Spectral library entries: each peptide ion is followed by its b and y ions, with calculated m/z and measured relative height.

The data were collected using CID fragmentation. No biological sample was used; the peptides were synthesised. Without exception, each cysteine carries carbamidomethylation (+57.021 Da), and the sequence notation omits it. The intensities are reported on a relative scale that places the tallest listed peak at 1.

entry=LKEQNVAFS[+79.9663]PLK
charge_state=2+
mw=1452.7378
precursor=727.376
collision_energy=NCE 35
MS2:
242.1863:0.40 b2
260.1969:0.08 y2
356.7030:0.10 b6++
357.2496:0.62 y3
371.2289:0.37 b3
392.2216:0.04 b7++
421.2146:0.06 y7++
478.2361:0.05 y8++
499.2875:0.31 b4
524.2480:0.82 y4
542.2654:0.05 y9++
549.2550:0.08 b9++
597.7814:0.19 b10++
613.3304:0.28 b5
654.3234:0.08 b11++
670.8341:0.69 y11++
671.3164:0.88 y5
712.3988:1.00 b6
742.3535:0.99 y6
783.4359:0.34 b7
841.4219:0.40 y7
930.5043:0.49 b8
955.4648:0.38 y8
1083.5234:0.05 y9
1097.5027:0.17 b9
1194.5554:0.54 b10
1212.5660:0.47 y10
1307.6395:0.25 b11
$$$$

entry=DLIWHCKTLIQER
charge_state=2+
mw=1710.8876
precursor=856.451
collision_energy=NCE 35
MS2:
304.1616:0.02 y2
342.2024:0.02 b3
413.1892:0.01 b6++
432.2201:0.06 y3
444.2691:0.02 y7++
524.2844:0.03 y8++
528.2817:0.03 b4
545.3042:0.07 y4
584.3026:0.04 b9++
592.8138:0.20 y9++
640.8446:0.03 b10++
658.3882:0.08 y5
665.3406:0.08 b5
685.8535:0.37 y10++
704.8739:0.03 b11++
742.3956:0.23 y11++
759.4359:0.20 y6
769.3952:0.03 b12++
798.9376:1.00 y12++
825.3712:0.40 b6
887.5309:0.15 y7
953.4662:0.06 b7
1047.5615:0.39 y8
1054.5139:0.01 b8
1167.5979:0.03 b9
1184.6205:0.25 y9
1280.6820:0.06 b10
1370.6997:0.08 y10
1408.7406:0.02 b11
1537.7832:0.08 b12
$$$$

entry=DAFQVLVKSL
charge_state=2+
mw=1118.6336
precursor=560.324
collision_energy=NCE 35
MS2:
187.0713:0.01 b2
219.1339:0.39 y2
329.7285:0.01 y6++
334.1397:0.06 b3
347.2289:0.63 y3
446.2973:0.16 y4
451.2607:0.24 b8++
462.1983:0.07 b4
467.2920:0.10 y8++
494.7767:0.37 b9++
502.8106:0.02 y9++
658.4498:0.10 y6
674.3508:0.22 b6
773.4192:1.00 b7
786.5084:0.06 y7
901.5142:0.47 b8
933.5768:0.02 y8
988.5462:0.24 b9
$$$$

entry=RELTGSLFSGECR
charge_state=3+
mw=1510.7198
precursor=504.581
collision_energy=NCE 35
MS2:
175.1190:0.02 y1
304.6265:0.24 y5++
322.6718:0.05 b6++
335.1496:0.06 y2
378.1607:0.48 y6++
379.2138:0.24 b7++
399.2350:0.02 b3
434.7027:0.03 y7++
452.7480:0.94 b8++
464.1922:0.18 y3
478.2187:0.06 y8++
496.2640:1.00 b9++
521.2137:0.60 y4
524.7747:0.11 b10++
557.3042:0.02 b5
589.2960:0.08 b11++
608.2457:0.66 y5
644.3362:0.15 b6
669.3113:0.08 b12++
755.3141:0.32 y6
757.4203:0.44 b7
904.4887:0.11 b8
$$$$

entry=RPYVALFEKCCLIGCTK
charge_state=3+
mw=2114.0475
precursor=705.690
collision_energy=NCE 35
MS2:
248.1605:0.08 y2
254.1611:0.04 b2
258.6501:0.04 b4++
294.1686:0.02 b5++
408.1911:0.12 y3
417.2245:0.08 b3
424.2449:0.06 b7++
426.2093:0.02 y7++
465.2126:0.58 y4
488.7662:0.12 b8++
506.2246:0.20 y8++
516.2929:0.18 b4
552.8137:0.10 b9++
570.2722:0.34 y9++
578.2966:0.58 y5
587.3300:0.30 b5
632.8290:0.36 b10++
634.7935:0.14 y10++
691.3807:0.80 y6
700.4141:0.22 b6
712.8443:0.04 b11++
764.8697:0.10 y12++
769.3864:0.20 b12++
800.3882:0.14 y13++
825.9283:0.20 b13++
847.4825:0.62 b7
849.9224:0.06 y14++
851.4114:0.50 y7
854.4391:0.18 b14++
931.4541:0.08 y15++
934.4544:0.14 b15++
976.5251:1.00 b8
979.9805:0.18 y16++
984.9783:0.14 b16++
1011.4420:0.98 y8
1104.6200:0.28 b9
1139.5370:0.20 y9
1264.6506:0.04 b10
1268.5796:0.08 y10
1415.6479:0.04 y11
$$$$

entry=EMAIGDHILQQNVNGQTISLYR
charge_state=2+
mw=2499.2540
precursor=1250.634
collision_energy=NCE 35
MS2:
445.2115:0.02 b4
451.2664:0.06 y3
538.2984:0.35 y4
617.2599:0.02 b6
651.3824:0.11 y5
752.4301:0.29 y6
754.3188:0.25 b7
782.3828:0.02 b14++
810.8936:0.01 b15++
867.4029:0.42 b8
873.9785:0.02 y15++
880.4887:0.06 y7
925.4467:0.02 b17++
937.5101:0.46 y8
942.5079:0.55 y16++
980.4870:0.33 b9
1000.0214:0.05 y17++
1028.5321:0.32 y18++
1051.5531:0.60 y9
1085.0742:0.28 y19++
1108.5455:0.28 b10
1120.5928:0.31 y20++
1150.6215:0.23 y10
1186.1130:0.09 y21++
1236.6041:0.18 b11
1264.6644:0.51 y11
1350.6471:0.09 b12
1392.7230:0.61 y12
1449.7155:0.24 b13
1520.7816:0.61 y13
1563.7584:0.13 b14
1620.7799:0.03 b15
1633.8656:1.00 y14
1746.9497:0.25 y15
1748.8385:0.18 b16
1849.8861:0.04 b17
1884.0087:0.06 y16
1962.9702:0.13 b18
1999.0355:0.01 y17
$$$$

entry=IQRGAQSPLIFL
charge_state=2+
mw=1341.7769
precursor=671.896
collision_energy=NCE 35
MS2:
242.1499:0.01 b2
279.1703:0.25 y2
392.2544:0.03 y3
398.2510:0.03 b3
419.7301:0.02 b8++
455.2725:0.02 b4
476.2722:0.16 b9++
505.3384:0.01 y4
526.3096:0.04 b5
532.8142:0.66 b10++
551.3244:0.03 y10++
602.3912:0.19 y5
606.3484:1.00 b11++
615.3537:0.07 y11++
654.3682:0.28 b6
689.4232:0.07 y6
741.4002:0.22 b7
817.4818:0.01 y7
945.5404:0.02 y9
951.5370:0.20 b9
1064.6211:0.69 b10
1101.6415:0.03 y10
1211.6896:0.02 b11
$$$$

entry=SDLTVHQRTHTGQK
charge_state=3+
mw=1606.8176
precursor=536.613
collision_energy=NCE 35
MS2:
203.0663:0.06 b2
285.6534:0.02 y5++
316.1503:0.04 b3
332.1928:0.02 y3
391.1956:0.04 b7++
414.2278:0.06 y7++
417.1980:0.09 b4
433.2405:0.04 y4
469.2462:1.00 b8++
478.2570:0.16 y8++
516.2664:0.08 b5
519.7700:0.07 b9++
546.7865:0.33 y9++
570.2994:0.02 y5
588.2994:0.06 b10++
596.3207:0.44 y10++
638.8233:0.04 b11++
646.8445:0.89 y11++
653.3253:0.06 b6
667.3340:0.02 b12++
671.3471:0.03 y6
703.3866:0.55 y12++
731.3633:0.26 b13++
760.9000:0.08 y13++
781.3839:0.02 b7
827.4482:0.01 y7
955.5068:0.01 y8
$$$$

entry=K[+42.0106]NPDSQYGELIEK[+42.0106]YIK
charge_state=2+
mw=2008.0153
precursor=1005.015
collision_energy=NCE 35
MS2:
285.1557:0.03 b2
423.2602:0.04 y3
497.2354:0.03 b4
584.2675:0.02 b5
593.3657:0.07 y4
712.3260:0.05 b6
713.3848:0.02 y11++
722.4083:0.21 y5
793.8885:0.01 b13++
835.4924:0.11 y6
862.9407:1.00 y14++
875.3893:0.10 b7
919.9622:0.04 y15++
932.4108:0.02 b8
948.5764:0.13 y7
1061.4534:0.04 b9
1077.6190:0.05 y8
1134.6405:0.28 y9
1174.5375:0.05 b10
1287.6216:0.09 b11
1297.7039:0.22 y10
1416.6642:0.04 b12
1425.7625:0.05 y11
1512.7944:0.09 y12
1586.7697:0.04 b13
1627.8214:0.01 y13
1724.8741:0.28 y14
1749.8330:0.02 b14
1862.9171:0.01 b15
$$$$

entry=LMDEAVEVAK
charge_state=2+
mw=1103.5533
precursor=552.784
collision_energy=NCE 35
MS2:
218.1499:0.04 y2
245.1318:0.19 b2
317.2183:0.03 y3
360.1588:0.07 b3
446.2609:0.13 y4
489.2014:0.07 b4
496.2419:0.05 y9++
545.3293:0.13 y5
560.2385:0.02 b5
616.3665:0.15 y6
659.3069:0.05 b6
745.4091:0.12 y7
788.3495:0.02 b7
860.4360:1.00 y8
887.4179:0.03 b8
958.4550:0.03 b9
991.4765:0.06 y9
$$$$

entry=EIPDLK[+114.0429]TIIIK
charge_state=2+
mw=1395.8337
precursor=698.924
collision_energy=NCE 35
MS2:
373.2809:0.01 y3
568.2977:0.03 b5
577.8608:1.00 y9++
587.4127:0.02 y5
634.4028:0.02 y10++
829.5505:0.02 y6
1154.7144:0.04 y9
$$$$

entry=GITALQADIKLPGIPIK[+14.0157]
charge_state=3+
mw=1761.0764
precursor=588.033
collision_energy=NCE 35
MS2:
272.1605:0.03 b3
319.7154:0.14 y6++
343.1976:0.03 b4
371.2653:0.02 y3
376.2574:0.02 y7++
440.3049:0.05 y8++
456.2816:0.06 b5
484.3493:0.05 y4
496.8470:0.21 y9++
506.2953:0.16 b10++
541.3708:0.04 y5
554.3604:0.12 y10++
562.8373:0.30 b11++
611.3637:0.02 b12++
638.4236:0.47 y6
639.8745:0.15 b13++
653.9083:0.21 y12++
655.3774:0.03 b7
696.4165:0.01 b14++
710.4503:0.34 y13++
745.9689:0.23 y14++
751.5076:0.07 y7
770.4043:0.02 b8
796.4927:1.00 y15++
883.4883:0.05 b9
1011.5833:0.08 b10
1124.6674:0.03 b11
$$$$

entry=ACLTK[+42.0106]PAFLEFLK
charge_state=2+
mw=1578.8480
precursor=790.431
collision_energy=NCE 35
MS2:
345.1591:0.05 b3
357.1862:0.01 b6++
398.7338:0.01 y6++
407.2653:0.04 y3
446.2068:0.03 b4
536.3079:0.05 y4
616.3123:0.26 b5
618.3553:0.02 y10++
649.3920:0.05 y5
660.8365:0.01 b11++
674.8974:0.13 y11++
713.3651:0.01 b6
717.3785:0.03 b12++
754.9127:0.05 y12++
796.4603:0.01 y6
867.4974:0.01 y7
931.4706:0.04 b8
964.5502:1.00 y8
1044.5547:0.03 b9
1134.6558:0.13 y9
1173.5973:0.02 b10
1235.7035:0.19 y10
1320.6656:0.02 b11
1348.7875:0.05 y11
1433.7498:0.04 b12
$$$$

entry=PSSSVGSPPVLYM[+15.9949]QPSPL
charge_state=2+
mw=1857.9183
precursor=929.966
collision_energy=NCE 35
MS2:
359.1561:0.04 b4
413.2395:0.24 y4
458.2245:0.15 b5
515.2460:0.06 b6
541.2980:0.09 y5
602.2780:0.42 b7
688.3334:0.19 y6
699.3308:0.01 b8
851.3968:0.39 y7
895.4520:0.72 b10
964.4808:0.69 y8
1008.5360:0.32 b11
1160.6021:0.04 y10
1171.5994:0.19 b12
1257.6548:1.00 y11
1318.6348:0.12 b13
1344.6868:0.06 y12
1401.7083:0.22 y13
1446.6934:0.20 b14
1500.7767:0.01 y14
1587.8087:0.01 y15
1630.7781:0.14 b16
$$$$